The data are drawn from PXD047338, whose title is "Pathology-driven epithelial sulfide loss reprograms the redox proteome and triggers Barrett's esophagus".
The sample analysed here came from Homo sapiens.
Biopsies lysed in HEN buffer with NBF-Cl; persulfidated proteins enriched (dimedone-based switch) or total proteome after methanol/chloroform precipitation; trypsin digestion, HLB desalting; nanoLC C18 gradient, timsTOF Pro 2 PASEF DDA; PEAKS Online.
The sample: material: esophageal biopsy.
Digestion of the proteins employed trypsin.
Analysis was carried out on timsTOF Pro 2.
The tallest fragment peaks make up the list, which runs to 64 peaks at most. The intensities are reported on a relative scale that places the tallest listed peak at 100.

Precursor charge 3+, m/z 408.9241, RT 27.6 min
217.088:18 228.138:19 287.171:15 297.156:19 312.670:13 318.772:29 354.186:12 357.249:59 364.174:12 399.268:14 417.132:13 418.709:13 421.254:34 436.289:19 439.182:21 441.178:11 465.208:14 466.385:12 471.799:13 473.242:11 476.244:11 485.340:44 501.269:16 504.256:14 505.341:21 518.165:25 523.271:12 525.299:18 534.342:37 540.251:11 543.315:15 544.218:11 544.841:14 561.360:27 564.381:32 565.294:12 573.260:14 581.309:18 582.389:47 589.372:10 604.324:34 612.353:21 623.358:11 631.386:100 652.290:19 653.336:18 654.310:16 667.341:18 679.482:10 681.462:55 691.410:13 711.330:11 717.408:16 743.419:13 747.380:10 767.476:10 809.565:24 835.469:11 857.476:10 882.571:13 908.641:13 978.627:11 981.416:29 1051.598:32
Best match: TNTVKVPKPIK - 0.99
Modifications: none; Chemical formula: C56H101N15O15; Intensity explained: 22%; Bond coverage: 7 of 10; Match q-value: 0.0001; Organism: Homo sapiens
What each peak is:
357.249  y3+
436.289  int(PKPI)
485.340  y4+
505.341  y9++
582.389  y5+
681.462  y6+
809.565  y7+
908.641  y8+